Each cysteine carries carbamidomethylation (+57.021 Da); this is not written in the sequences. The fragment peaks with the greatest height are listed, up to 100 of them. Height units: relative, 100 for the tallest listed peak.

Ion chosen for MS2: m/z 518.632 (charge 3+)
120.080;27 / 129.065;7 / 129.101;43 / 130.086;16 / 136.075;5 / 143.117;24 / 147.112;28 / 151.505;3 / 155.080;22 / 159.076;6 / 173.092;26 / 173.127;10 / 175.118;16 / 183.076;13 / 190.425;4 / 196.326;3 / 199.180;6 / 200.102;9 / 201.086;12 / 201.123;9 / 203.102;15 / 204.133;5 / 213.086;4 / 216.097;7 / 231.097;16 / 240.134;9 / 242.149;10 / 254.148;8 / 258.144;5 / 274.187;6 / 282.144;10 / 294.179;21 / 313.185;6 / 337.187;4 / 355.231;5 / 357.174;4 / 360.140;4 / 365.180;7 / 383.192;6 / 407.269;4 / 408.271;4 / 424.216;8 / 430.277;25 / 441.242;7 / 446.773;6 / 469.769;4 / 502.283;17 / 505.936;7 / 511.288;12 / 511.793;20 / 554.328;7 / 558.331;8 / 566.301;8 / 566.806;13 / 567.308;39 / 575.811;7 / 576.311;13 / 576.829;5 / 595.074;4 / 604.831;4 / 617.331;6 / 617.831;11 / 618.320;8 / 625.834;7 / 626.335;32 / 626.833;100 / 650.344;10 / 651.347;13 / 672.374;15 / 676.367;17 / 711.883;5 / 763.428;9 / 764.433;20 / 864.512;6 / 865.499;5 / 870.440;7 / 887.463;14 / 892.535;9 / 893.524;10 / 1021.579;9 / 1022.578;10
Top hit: AGALQLISQNQGVVR
Confidence: fairly high
Alternatives: nothing close
Elemental formula: C66H116N22O21
Intensity explained: 14%
Marked peaks: y1 at 175.12, y2 at 274.19, y4 at 430.28, y5 at 558.33, y6 at 672.37, y8 at 887.46, b2 at 129.07, b3 at 200.10, b4 at 313.19, b5 at 441.24, b6 at 554.33, y8-NH3 at 870.44, b5-NH3 at 424.22

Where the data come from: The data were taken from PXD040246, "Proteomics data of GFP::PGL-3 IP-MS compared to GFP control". organism=Caenorhabditis elegans. Recorded for this sample: material: embryos; treatment: heat stress (26 °C); extract: GFP-Trap immunoprecipitation. For digestion, trypsin was used. Instrument: Orbitrap Exploris 480, HCD.